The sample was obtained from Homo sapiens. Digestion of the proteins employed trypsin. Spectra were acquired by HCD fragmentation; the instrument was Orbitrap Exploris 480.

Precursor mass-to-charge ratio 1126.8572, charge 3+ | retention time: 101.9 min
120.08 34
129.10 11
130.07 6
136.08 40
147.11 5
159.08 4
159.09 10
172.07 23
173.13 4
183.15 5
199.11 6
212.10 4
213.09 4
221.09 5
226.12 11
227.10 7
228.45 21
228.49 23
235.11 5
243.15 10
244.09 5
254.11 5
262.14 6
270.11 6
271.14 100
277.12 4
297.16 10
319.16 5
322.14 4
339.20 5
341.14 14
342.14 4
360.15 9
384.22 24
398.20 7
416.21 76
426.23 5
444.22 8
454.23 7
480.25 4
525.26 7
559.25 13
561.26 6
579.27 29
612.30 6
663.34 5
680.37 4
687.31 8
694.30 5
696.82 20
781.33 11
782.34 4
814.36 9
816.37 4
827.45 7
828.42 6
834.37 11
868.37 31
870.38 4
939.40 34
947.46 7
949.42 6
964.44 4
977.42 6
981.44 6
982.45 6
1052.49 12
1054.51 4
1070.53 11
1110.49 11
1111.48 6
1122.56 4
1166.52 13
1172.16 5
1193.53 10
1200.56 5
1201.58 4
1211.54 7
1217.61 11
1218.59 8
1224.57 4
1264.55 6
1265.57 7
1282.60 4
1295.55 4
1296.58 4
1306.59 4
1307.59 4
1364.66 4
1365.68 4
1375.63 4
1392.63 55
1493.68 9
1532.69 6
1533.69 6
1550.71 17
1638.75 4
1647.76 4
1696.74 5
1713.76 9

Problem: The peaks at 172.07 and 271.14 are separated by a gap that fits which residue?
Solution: Peak-to-peak difference 99.07; matches valine (V), residue mass 99.07.

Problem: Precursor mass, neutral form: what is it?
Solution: Neutral mass = 3 × (m/z − 1.00728) = 3377.550 Da.

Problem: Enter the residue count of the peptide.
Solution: 31 residues.

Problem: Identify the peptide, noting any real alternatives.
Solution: NGVLPQAFDQFFETAYGTPENLASSDYPGDK
Confidence: high, 99%

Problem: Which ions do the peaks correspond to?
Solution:
b3: 271.14
y4: 416.21
y13: 1392.63
immonium Y: 136.08
immonium F: 120.08
y9: 939.40
y8: 868.37
y5: 579.27
b4: 384.22
b2: 172.07
y13^2+: 696.82
y15: 1550.71
internal PEN: 341.14
y11: 1166.52
internal PQAFD: 559.25
y10: 1052.49
y1-H2O: 129.10
y7: 781.33
b10: 1070.53
internal PQ: 226.12
internal PQA: 297.16
a3: 243.15
y16: 1713.76
internal PQAFDQ: 687.31
internal PQAF: 444.22
internal PENL: 454.23
y4-H2O: 398.20
internal PE: 227.10
b8: 827.45
y15-H2O M+1: 1533.69
internal PGD: 270.11
y2: 262.14
y15-H2O: 1532.69
internal TP: 199.11
y5-H2O: 561.26
internal PENLAS: 612.30
y3: 319.16
b3-NH3: 254.11
y6: 694.30
internal DQ: 244.09
y1: 147.11
y16-NH3: 1696.74
b7-NH3: 663.34
internal AY: 235.11
internal LPQ: 339.20
internal YG: 221.09
b11-NH3: 1200.56
b7: 680.37
b12: 1364.66
internal GT: 159.08
internal YGT: 322.14
b15-H2O: 1647.76
internal FE: 277.12

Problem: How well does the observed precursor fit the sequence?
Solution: +3.9 ppm, based on a calculated m/z of 1126.8528.

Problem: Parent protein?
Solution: Homeobox protein Hox-A11 (HOXA11, P31270), residues 133 to 163.